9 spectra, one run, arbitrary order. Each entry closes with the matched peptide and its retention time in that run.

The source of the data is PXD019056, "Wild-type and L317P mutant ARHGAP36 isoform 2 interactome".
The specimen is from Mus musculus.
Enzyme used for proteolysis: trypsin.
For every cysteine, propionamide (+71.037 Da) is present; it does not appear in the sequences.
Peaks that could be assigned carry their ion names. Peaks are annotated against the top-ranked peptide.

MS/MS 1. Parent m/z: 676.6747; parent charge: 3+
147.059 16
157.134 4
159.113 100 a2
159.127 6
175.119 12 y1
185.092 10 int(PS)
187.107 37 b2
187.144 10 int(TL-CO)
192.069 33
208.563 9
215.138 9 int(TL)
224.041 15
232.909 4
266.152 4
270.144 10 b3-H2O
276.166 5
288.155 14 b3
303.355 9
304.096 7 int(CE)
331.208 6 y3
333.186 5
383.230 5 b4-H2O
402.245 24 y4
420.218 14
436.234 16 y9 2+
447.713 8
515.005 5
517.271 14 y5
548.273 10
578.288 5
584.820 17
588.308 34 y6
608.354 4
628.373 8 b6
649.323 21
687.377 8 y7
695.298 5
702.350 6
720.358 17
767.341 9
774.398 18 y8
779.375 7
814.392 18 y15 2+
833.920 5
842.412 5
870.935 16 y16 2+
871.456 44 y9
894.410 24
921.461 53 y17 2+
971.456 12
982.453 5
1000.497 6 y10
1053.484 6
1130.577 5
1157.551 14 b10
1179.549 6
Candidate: SVTLARPCEEPSVADAVGR
Conf.: 99%
tR = 38.9 min

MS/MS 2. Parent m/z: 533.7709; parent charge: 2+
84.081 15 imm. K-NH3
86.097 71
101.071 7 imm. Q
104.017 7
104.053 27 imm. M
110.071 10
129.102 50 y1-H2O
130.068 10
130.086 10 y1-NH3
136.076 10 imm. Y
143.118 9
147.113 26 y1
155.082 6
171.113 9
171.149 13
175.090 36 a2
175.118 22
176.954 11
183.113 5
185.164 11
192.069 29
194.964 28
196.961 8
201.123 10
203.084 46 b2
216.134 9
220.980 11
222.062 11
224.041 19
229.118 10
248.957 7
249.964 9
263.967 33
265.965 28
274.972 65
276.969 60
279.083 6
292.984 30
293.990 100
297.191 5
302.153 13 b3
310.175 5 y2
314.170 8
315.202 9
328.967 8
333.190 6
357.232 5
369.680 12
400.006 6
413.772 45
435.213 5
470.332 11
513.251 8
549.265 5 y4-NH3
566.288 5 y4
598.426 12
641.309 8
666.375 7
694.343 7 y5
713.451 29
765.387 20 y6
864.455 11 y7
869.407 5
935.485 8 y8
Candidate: MAVAQQQYK
Conf.: 99%
tR = 20.2 min

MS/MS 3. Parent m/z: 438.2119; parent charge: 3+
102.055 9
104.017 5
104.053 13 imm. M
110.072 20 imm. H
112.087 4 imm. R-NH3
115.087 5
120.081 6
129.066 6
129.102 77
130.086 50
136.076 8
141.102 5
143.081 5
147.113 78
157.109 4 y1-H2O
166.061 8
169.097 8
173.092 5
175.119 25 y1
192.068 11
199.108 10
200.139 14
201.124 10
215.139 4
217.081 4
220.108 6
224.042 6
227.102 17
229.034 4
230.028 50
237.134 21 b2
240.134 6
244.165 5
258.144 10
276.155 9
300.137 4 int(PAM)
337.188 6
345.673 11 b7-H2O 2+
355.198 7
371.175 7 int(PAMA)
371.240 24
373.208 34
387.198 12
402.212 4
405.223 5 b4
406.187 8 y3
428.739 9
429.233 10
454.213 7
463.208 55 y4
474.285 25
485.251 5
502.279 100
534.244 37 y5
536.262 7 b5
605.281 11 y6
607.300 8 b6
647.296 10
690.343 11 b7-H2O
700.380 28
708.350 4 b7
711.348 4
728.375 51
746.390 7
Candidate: VHPAMATAAGGCR
Conf.: 99%
tR = 18.7 min

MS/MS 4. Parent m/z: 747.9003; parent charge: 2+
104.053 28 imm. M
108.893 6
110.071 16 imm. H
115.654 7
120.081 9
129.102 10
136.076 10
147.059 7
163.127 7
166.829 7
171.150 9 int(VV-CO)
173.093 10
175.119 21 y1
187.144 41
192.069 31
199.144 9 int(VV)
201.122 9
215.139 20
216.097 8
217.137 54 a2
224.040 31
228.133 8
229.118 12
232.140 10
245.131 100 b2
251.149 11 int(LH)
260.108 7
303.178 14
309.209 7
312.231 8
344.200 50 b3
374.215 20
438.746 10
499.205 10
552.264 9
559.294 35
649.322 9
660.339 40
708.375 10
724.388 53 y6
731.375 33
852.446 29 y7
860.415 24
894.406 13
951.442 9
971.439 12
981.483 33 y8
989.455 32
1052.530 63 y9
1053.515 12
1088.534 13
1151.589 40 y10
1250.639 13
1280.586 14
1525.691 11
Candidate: MLVVAEQPLHAMR
Conf.: 99%
tR = 44.0 min

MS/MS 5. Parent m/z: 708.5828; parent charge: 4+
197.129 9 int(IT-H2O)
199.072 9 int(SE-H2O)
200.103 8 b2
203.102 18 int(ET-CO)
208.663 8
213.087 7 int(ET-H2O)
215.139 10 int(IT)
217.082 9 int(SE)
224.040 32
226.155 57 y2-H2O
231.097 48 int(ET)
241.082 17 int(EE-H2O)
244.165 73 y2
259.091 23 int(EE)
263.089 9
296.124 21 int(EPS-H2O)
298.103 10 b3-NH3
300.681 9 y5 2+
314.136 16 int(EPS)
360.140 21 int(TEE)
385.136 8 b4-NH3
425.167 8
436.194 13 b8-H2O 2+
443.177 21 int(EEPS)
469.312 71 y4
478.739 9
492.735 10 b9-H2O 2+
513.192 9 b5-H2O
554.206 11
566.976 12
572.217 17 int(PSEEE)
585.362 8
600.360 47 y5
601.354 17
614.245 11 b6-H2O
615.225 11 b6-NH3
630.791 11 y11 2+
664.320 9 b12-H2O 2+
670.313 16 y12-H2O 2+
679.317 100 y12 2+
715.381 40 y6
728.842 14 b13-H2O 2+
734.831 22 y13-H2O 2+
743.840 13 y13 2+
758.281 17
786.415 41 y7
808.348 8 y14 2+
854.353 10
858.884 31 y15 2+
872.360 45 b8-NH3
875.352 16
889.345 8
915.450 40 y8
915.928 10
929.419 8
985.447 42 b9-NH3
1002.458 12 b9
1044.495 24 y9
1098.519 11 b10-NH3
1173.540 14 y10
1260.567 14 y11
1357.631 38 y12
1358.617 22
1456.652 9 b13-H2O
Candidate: QADSETKEIITEEPSEEEADMPKPK
Conf.: 99%
tR = 37.0 min

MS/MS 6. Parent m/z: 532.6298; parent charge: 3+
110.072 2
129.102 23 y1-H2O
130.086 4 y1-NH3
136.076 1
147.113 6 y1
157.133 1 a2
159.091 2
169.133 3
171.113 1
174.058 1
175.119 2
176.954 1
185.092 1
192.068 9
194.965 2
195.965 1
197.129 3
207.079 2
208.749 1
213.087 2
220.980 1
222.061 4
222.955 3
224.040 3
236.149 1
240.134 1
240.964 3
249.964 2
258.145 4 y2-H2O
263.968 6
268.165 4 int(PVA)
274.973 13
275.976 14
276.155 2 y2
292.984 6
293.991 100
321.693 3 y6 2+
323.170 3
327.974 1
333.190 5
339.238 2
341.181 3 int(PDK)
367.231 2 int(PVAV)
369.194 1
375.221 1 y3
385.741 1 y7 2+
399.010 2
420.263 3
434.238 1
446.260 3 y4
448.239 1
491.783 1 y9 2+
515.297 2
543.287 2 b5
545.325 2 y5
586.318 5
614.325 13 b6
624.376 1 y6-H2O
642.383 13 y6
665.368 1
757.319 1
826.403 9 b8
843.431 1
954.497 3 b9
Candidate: ALRDSAPDKPVAVEK
Conf.: 99%
tR = 20.1 min

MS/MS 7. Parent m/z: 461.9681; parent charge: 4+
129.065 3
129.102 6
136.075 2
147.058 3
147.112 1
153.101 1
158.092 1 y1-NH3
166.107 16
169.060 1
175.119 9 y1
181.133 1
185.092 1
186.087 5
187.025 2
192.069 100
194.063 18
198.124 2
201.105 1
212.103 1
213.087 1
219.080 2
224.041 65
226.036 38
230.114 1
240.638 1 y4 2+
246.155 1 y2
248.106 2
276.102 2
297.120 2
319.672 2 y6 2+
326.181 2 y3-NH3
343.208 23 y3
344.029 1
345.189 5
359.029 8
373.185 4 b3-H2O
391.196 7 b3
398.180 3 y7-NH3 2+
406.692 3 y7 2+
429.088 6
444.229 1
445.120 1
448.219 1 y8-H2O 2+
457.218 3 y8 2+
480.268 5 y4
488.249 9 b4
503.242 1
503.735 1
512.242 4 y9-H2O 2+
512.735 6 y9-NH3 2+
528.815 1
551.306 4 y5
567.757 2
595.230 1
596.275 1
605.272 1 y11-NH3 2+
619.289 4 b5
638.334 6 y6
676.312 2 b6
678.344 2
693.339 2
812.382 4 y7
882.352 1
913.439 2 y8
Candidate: KFDPMGQQTCSAHPAR
Conf.: 99%
tR = 22.6 min

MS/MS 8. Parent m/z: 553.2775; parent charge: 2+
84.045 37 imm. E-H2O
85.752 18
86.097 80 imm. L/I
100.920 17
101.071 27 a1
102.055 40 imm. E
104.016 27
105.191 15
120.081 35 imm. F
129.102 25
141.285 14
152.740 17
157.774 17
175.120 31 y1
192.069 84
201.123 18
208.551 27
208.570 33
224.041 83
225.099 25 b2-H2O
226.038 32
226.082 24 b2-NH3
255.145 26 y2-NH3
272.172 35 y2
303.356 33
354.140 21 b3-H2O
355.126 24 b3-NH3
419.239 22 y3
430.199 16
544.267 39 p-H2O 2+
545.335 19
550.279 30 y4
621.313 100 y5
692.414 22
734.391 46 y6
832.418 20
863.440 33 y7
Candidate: QNEIAMFPR
Conf.: 99%
tR = 43.3 min

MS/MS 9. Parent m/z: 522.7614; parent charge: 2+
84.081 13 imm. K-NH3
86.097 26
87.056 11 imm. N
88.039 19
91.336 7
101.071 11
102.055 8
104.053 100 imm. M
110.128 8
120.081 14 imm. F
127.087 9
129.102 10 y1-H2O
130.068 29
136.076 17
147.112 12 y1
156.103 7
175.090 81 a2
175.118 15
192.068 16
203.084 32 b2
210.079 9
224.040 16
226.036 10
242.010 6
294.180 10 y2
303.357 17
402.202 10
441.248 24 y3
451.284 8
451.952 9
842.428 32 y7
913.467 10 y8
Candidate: MASTNVFFK
Conf.: 99%
tR = 44.4 min